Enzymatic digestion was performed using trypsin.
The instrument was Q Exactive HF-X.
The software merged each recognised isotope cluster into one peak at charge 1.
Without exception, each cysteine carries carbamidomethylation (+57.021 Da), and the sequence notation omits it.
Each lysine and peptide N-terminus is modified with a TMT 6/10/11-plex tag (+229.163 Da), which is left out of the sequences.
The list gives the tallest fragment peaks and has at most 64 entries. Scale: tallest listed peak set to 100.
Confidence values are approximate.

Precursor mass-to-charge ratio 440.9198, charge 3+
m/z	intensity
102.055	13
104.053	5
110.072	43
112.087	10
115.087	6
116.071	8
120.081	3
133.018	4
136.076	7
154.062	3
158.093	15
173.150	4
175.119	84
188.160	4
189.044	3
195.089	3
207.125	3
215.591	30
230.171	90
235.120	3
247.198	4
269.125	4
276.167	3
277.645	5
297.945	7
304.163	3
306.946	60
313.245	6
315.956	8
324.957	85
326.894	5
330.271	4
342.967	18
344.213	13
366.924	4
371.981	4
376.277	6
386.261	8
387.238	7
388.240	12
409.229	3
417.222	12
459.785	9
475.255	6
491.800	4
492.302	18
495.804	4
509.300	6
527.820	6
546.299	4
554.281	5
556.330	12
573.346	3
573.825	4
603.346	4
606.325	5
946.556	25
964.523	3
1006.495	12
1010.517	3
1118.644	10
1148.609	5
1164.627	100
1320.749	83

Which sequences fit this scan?
NMNKAER - fairly confident

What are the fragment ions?
230.171 cleaved tag, 175.119 y1, 1320.749 precursor, 946.556 b4, 158.093 y1-NH3, 344.213 b1, 102.055 immonium E, 112.087 immonium R-NH3, 475.255 b2, 509.300 b5²⁺, 104.053 immonium M, 573.825 b6²⁺, 304.163 y2